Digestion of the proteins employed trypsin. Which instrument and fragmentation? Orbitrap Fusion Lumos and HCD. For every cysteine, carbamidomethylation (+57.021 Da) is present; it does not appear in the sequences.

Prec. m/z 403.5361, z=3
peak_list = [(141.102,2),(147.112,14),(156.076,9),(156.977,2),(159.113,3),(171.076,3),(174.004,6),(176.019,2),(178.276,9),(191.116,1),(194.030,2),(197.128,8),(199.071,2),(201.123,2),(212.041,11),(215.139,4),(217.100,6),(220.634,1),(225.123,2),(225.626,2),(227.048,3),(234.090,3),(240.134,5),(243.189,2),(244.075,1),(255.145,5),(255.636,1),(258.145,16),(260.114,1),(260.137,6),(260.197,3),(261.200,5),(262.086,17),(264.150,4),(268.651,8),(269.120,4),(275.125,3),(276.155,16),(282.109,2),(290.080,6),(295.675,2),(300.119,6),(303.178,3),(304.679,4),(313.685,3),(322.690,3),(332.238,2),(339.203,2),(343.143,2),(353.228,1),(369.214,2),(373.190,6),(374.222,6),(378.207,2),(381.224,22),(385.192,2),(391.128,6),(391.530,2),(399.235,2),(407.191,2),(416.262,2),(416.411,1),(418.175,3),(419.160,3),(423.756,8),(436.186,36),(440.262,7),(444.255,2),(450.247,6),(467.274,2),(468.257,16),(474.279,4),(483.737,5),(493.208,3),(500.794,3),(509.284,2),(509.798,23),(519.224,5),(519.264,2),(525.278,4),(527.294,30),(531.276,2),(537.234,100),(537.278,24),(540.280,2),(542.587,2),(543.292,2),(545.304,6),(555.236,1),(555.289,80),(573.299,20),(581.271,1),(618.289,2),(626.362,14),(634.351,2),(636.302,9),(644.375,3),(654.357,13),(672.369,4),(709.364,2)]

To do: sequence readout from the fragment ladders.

With m/z 403.5361 and charge 3+, the precursor has a neutral mass of 1207.586 Da.

y series (read from the C-terminus; start 19.018, water plus a proton):
y1 147.112: +128.094 = K
y2 276.155: +129.043 = E
y3 436.186: +160.031 = C(+57.02)
y4 537.234: +101.048 = T
y5 636.302: +99.068 = V
Step from the last y ion to MH+: 572.29 = a gap, not read here

b fragments, read from the N-terminus, starting with one proton (1.007):
b ion 399.235: +398.228 = a gap, not read here
b ion 573.299: +174.064 = perhaps S + S
b ion 672.369: +99.070 = V

That gives {398.228}{174.064}VTCEK; these steps do not settle the rest.

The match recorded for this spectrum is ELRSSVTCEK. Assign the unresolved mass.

398.228: ELR, 398.228 by calculation
174.064: SS, 174.064 by calculation
Peptide mass: 1207.587 Da (calculated).

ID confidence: 99%
Peak annotations:
147.112  y1 +K
276.155  y2 +E
436.186  y3 +C
537.234  y4 +T
269.120  y4 2+
636.302  y5 +V
483.737  y8 2+ +RSS
540.280  y9 2+ +L
399.235  b3 +ELR
573.299  b5 +SS
672.369  b6 +V
258.145  y2-H2O
418.175  y3-H2O
419.160  y3-NH3
519.224  y4-H2O
260.114  y4-H2O 2+
618.289  y5-H2O
531.276  y9-H2O 2+
225.123  b2-H2O
381.224  b3-H2O
191.116  b3-H2O 2+
468.257  b4-H2O
555.289  b5-H2O
654.357  b6-H2O
378.207  b7-H2O 2+
215.139  a2
545.304  a5
644.375  a6
201.123  internal VT
234.090  internal TC-CO
244.075  internal TC-H2O
262.086  internal TC
290.080  internal CE
391.128  internal TCE
444.255  internal LRSS